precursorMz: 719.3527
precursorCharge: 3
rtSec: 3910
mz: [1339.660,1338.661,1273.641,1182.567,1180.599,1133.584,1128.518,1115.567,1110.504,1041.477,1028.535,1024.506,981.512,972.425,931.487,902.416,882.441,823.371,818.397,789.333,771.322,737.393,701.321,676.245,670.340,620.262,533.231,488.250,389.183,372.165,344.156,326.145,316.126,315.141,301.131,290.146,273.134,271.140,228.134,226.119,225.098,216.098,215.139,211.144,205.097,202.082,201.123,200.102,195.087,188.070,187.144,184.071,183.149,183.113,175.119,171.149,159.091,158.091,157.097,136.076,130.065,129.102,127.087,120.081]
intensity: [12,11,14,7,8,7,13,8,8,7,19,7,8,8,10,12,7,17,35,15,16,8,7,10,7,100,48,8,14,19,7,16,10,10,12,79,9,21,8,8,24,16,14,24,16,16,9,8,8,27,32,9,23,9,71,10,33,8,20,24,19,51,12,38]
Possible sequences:
1. GVNWAAFHGTSPLVVSGADDR: confident
Modified residues: none
Mass error: -3.9 ppm
Share of listed intensity explained: 61%
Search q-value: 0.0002
Neutral mass: 2155.036 Da
Stretches of unproven order: G1-V2, W4-H8, G9-T10, G17-D19
Fragment annotation:
- Imm-F, 120.081
- a2, 129.102
- b2, 157.097
- y1-NH3, 158.091
- Imm-W, 159.091
- y1, 175.119
- internal PL-CO, 183.149
- internal HG, 195.087
- internal PL, 211.144
- internal SGA, 216.098
- b3, 271.140
- internal NW-CO, 273.134
- y2, 290.146
- internal NW, 301.131
- internal NWA, 372.165
- y5, 533.231
- y6, 620.262
- y7-H2O, 701.321
- y8, 818.397
- y9, 931.487
- y10, 1028.535
- b11-H2O, 1110.504
- y11, 1115.567
- b11, 1128.518
- y13, 1273.641
- b13, 1338.661
- b13 isotope, 1339.660

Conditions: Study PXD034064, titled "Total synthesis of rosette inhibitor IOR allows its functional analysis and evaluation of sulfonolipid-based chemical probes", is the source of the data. Digestion was done with trypsin.